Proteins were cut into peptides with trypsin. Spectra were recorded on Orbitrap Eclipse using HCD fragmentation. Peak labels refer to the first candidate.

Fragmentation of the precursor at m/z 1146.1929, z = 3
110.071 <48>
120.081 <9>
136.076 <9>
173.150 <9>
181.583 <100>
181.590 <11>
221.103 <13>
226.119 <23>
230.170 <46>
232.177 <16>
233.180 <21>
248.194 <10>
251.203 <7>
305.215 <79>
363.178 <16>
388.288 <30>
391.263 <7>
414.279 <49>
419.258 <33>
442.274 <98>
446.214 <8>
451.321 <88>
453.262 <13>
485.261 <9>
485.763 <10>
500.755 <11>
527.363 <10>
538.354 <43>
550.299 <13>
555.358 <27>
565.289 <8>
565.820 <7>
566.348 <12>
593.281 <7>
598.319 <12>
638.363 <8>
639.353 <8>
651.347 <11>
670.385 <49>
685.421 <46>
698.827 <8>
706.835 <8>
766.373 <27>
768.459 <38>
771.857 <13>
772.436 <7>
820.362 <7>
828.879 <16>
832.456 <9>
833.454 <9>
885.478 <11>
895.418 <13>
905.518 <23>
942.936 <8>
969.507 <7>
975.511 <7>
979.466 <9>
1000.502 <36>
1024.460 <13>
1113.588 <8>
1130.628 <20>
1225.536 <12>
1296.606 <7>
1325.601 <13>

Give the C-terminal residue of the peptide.
Lysine (K).

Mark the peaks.
ion	m/z
imm(H)	110.07
imm(F)	120.08
int(PQ)	226.12
tag ion	305.22
int(PQH)	363.18
a1	414.28
b1	442.27
y1	451.32
y5-CH4SO++	453.26
y5++	485.26
y5++ iso1	485.76
b6++	500.76
a2	527.36
y2	538.35
b2	555.36
b3	670.39
y3	685.42
b10-H3PO4++	706.84
y4-CH4SO	768.46
y4	832.46
y4 iso1	833.45
b5	885.48
y5-CH4SO	905.52
y5	969.51
b6	1000.50
b7	1113.59
y7-CH4SO	1130.63
b18-H2O++	1225.54

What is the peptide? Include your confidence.
1. (+304.21)-HIDTNDLS(+79.97)DDENLDNFPQHM(+15.99)FSK(+304.21) 99%

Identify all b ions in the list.
b1, b2, b3, b5, b6 and b7.

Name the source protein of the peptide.
DNA replication ATP-dependent helicase/nuclease DNA2, putative (PF3D7_1106700, Q8IIT6), residues 77 to 99.

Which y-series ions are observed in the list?
y1, y2, y3, y4 and y5.